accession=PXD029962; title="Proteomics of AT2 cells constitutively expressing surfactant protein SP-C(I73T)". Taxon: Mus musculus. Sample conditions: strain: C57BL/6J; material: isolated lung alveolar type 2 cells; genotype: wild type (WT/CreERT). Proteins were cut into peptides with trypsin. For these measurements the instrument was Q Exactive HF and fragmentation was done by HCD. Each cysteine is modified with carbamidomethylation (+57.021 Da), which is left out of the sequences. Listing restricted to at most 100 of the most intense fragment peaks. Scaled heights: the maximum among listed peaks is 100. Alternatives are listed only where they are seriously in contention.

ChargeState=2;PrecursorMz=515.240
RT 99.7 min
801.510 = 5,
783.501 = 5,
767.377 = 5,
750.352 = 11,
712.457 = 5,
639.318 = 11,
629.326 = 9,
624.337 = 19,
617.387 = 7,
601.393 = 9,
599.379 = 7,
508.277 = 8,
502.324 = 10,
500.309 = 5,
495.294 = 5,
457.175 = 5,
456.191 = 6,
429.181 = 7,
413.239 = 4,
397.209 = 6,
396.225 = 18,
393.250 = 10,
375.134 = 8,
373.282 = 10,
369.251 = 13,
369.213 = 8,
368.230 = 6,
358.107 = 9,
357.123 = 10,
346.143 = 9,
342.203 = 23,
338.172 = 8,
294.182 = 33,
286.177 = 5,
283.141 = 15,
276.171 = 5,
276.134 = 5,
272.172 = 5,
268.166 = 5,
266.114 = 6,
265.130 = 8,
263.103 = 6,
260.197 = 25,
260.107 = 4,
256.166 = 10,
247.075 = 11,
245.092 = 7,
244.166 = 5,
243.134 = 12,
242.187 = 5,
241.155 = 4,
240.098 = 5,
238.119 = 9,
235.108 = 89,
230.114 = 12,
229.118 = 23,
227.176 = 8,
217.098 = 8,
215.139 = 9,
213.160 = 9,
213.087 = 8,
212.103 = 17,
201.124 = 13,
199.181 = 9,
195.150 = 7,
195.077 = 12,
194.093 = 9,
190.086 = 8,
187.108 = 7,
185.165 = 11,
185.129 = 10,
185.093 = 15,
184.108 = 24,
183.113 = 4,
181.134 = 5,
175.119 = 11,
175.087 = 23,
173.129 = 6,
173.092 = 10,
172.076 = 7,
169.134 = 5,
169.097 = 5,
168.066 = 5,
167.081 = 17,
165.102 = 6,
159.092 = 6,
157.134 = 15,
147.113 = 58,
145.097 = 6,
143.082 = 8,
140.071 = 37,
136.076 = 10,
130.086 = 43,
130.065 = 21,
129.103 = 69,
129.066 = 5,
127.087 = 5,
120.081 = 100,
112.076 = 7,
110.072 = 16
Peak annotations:
mz,ion
147.11,y1
294.18,y2
393.25,y3
508.28,y4
639.32,y5
767.38,y6
263.10,b2
129.10,y1-H2O
130.09,y1-NH3
276.17,y2-H2O
750.35,y6-NH3
245.09,b2-H2O
235.11,a2
346.14,internal MDV
375.13,internal QMD
120.08,immonium F
Plausible peptides:
- DFQMDVFK (confident, 99%)
Modifications: none; Elemental formula: C47H68N10O14S; Theoretical neutral mass: 1028.4637 Da; Backbone bonds with an ion: 6 of 7; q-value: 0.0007; Taxon: Mus musculus; Precursor neutral mass: 1028.465 Da; Stretches of unproven order: D1-F2